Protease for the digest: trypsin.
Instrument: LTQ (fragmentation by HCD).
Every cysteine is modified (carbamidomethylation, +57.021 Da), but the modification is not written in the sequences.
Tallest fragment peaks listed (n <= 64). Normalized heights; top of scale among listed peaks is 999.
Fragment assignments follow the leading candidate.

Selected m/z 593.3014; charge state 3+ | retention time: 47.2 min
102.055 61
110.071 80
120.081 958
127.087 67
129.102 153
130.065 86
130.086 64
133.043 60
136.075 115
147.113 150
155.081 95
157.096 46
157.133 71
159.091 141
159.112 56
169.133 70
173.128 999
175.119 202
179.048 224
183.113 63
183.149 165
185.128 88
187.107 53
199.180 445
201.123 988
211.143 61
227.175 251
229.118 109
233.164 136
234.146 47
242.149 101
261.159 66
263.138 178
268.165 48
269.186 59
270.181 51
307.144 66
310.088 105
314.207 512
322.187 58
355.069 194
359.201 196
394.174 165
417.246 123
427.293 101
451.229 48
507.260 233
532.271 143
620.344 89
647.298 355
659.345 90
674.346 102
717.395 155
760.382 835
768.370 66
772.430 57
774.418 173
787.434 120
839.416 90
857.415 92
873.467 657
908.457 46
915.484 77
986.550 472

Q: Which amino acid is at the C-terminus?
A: Lysine (K).

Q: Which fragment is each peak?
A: [(102.055, "immonium E"), (110.071, "immonium H"), (120.081, "immonium F"), (129.102, "y1-H2O"), (130.086, "y1-NH3"), (133.043, "immonium C(cam)"), (147.113, "y1"), (157.133, "a2"), (185.128, "b2"), (268.165, "GPI internal"), (307.144, "y2"), (314.207, "ILS internal"), (322.187, "b3"), (359.201, "y6(2+)"), (394.174, "y3"), (451.229, "b4"), (507.260, "y4"), (620.344, "y5"), (717.395, "y6"), (768.370, "b7-H2O"), (774.418, "y7"), (857.415, "b8")]

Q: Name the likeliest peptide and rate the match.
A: ALHETFSAFGPILSCK
Estimated probability: 99%

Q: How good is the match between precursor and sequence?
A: The calculated m/z equals 593.3029; accordingly, the error equals -2.5 ppm.